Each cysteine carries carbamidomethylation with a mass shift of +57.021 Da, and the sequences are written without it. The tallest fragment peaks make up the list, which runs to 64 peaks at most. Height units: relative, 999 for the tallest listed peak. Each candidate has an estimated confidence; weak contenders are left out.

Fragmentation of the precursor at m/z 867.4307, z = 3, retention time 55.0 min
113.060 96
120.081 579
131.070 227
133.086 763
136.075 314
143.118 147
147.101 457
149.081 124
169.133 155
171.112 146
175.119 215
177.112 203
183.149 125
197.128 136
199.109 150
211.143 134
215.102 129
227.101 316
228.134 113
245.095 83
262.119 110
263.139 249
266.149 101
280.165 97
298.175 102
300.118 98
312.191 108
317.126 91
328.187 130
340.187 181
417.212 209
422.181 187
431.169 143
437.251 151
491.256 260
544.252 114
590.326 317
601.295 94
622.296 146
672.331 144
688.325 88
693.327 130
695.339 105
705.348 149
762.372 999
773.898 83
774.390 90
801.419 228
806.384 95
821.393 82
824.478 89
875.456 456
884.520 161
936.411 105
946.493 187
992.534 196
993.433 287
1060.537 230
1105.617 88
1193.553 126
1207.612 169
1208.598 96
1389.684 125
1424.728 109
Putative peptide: INCGVYVFTPEIFNAIGDVSTQR
Confidence in the match: very high, 99%
Not ruled out: none in contention
Mods: only the fixed ones; Molecular formula: C116H178N30O36S; Mass error: -1.5 ppm; Explained intensity: 41%; Precursor neutral mass: 2599.270 Da; Stretches of unproven order: I1-N2, C3-V5, Y6-V7, F8-T9, P10-I12, S20-Q22
Fragment ions: F immonium (120.081), Y immonium (136.075), y1 (175.119), b2 (228.134), internal CGV (317.126), internal PEI (340.187), internal NCGV (431.169), y4 (491.256), b5 (544.252), y5 (590.326), internal PEIFN (601.295), internal PEIFNA (672.331), y6-NH3 (688.325), y6 (705.348), y7 (762.372), y14²⁺ (773.898), b7 (806.384), y8 (875.456), y9 (946.493), y10 (1060.537), y11 (1207.612)

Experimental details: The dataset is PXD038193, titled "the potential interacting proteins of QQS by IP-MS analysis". Source organism: Arabidopsis thaliana. Experimental condition: material: anthers; time: flower stage 12-15; genotype: QQS overexpression (35S:QQS-Flag); extract: anti-FLAG immunoprecipitation. Digestion enzyme: trypsin. The instrument was LTQ, and the fragmentation method was HCD.